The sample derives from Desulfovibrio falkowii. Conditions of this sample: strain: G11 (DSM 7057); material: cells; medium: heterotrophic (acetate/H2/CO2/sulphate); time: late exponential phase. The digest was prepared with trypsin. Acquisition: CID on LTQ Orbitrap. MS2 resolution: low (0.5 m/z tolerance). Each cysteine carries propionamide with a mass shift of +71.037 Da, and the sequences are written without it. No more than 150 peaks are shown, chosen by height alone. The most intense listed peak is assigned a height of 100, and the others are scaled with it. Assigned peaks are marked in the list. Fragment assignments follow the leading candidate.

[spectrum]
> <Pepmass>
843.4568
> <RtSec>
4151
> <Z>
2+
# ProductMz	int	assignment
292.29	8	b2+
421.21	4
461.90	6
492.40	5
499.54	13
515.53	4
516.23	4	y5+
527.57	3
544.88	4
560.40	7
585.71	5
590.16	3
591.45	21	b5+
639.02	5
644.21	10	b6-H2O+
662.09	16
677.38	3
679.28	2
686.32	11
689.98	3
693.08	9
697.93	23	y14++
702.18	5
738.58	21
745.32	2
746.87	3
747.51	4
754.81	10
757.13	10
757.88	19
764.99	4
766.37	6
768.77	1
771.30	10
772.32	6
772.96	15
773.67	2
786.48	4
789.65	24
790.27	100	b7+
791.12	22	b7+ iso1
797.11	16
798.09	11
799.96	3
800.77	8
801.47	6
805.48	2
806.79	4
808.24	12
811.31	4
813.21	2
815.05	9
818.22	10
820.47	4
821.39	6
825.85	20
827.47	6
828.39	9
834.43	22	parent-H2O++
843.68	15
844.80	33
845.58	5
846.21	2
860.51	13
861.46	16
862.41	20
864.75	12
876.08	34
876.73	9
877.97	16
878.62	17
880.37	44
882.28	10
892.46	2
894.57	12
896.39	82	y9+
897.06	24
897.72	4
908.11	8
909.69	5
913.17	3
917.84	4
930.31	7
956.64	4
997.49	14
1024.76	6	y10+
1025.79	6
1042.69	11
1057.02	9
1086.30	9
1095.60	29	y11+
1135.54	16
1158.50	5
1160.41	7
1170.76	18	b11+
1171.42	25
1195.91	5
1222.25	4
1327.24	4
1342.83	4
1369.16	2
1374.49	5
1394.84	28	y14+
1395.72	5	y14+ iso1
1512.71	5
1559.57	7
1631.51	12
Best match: YQAEVAQPGLIGVQGR
How sure: 0.90
Close rivals: none
PTMs: none
Precursor error: +5.6 ppm
Share of listed intensity explained: 31%
From protein: Beta sliding clamp (dnaN, A0ABQ0ECB4)
Position in protein: 57-72
Species: Desulfovibrio falkowii
Stretches of unproven order: Y1-Q2, A3-V5, P8-I11, G12-R16